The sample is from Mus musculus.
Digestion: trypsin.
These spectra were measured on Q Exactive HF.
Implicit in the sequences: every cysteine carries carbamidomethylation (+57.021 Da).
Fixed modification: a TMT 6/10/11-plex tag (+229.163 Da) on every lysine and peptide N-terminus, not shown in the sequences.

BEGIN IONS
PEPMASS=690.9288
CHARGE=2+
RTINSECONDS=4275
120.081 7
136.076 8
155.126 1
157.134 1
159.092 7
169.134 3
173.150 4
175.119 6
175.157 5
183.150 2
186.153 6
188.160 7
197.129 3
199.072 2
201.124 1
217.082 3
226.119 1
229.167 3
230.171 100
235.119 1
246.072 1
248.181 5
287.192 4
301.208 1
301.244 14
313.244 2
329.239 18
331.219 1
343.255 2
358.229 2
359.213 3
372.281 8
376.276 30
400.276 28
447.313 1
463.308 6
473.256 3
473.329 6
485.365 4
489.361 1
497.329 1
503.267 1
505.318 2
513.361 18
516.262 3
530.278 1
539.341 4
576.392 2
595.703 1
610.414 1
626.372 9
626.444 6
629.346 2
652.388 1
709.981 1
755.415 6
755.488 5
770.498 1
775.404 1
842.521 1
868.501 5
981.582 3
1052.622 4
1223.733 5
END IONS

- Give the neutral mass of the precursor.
  The m/z less the proton mass (1.00728), all multiplied by 2, is 1379.843 Da.

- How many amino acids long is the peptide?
  The peptide is 8 residues long.

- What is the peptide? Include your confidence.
  VAIIESYK [99%]

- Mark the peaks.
  230.171,cleaved tag
376.276,y(1)
400.276,b(2)
513.361,b(3)
329.239,b(1)
301.244,a(1)
626.372,y(3)
372.281,a(2)
136.076,immonium Y
755.415,y(4)
626.444,b(4)
868.501,y(5)
755.488,b(5)
485.365,a(3)
539.341,y(2)
1052.622,y(7)
981.582,y(6)
217.082,internal ES
199.072,internal ES-H2O
842.521,b(6)

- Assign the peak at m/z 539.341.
  At m/z 539.341 the ion is y(2), which denotes the last 2 residues (YK), charge 1+.

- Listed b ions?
  b1, b2, b3, b4, b5 and b6.